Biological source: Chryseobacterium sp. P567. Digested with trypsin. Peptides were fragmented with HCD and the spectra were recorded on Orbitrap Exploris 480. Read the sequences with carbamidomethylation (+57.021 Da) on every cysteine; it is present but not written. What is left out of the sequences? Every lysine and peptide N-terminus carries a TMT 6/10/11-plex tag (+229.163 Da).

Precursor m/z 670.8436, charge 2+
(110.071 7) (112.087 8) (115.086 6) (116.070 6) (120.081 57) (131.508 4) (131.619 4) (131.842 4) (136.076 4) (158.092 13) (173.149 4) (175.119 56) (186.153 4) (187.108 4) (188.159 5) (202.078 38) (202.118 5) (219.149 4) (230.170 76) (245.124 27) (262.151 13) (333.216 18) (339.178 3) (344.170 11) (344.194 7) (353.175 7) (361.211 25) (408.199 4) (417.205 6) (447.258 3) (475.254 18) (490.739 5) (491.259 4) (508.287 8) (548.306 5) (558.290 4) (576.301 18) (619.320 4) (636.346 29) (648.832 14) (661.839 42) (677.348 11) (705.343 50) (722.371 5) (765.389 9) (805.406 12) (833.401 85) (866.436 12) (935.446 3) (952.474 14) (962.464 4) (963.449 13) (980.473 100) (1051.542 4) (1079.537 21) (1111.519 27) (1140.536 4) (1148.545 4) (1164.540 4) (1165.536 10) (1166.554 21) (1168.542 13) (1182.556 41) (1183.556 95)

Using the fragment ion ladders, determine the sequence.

Given a precursor m/z of 670.8436 and a charge of 2+, the neutral mass equals 1339.673 Da.

In the y series, reading runs from the C-terminus and begins at water plus a proton (19.018):
y1 175.119: +156.101 = R
y2 262.151: +87.032 = S
y4 508.287: +246.136 = a gap that fits F + V (order open)
y5 636.346: +128.059 = Q
y6 765.389: +129.043 = E
y7 866.436: +101.047 = T
Spacing between the final y ion and MH+: 474.24 = a gap that fits M + N, after taking off the terminal +229.16 (order open)

Reading the b ions from the N-terminus, with a proton (1.007) as the start:
b1 361.211: +360.204 = M with the terminal +229.16
b2 475.254: +114.043 = N
b3 576.301: +101.047 = T
b4 705.343: +129.042 = E
b5 833.401: +128.058 = Q
b6 980.473: +147.072 = F
b7 1079.537: +99.064 = V
From the final b ion to the full peptide (MH+, water subtracted): 243.13 = a gap that fits R + S (order open)

The matched peptide is MNTEQFVSR, calculated mass 1339.676 Da.

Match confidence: 99%
Fragment ions: [(112.09, "Imm-R-NH3"), (120.08, "Imm-F"), (158.09, "y1-NH3"), (175.12, "y1"), (187.11, "internal-VS"), (230.17, "cleaved tag"), (245.12, "y2-NH3"), (262.15, "y2"), (333.22, "a1"), (344.19, "y3-NH3"), (361.21, "b1"), (447.26, "a2"), (475.25, "b2"), (490.74, "y8^2"), (491.26, "y4-NH3"), (508.29, "y4"), (548.31, "a3"), (558.29, "b3-H2O"), (576.30, "b3"), (619.32, "y5-NH3"), (636.35, "y5"), (661.84, "prec-H2O^2"), (677.35, "a4"), (705.34, "b4"), (765.39, "y6"), (805.41, "a5"), (833.40, "b5"), (866.44, "y7"), (952.47, "a6"), (962.46, "b6-H2O"), (963.45, "b6-NH3"), (980.47, "b6"), (1051.54, "a7"), (1079.54, "b7")]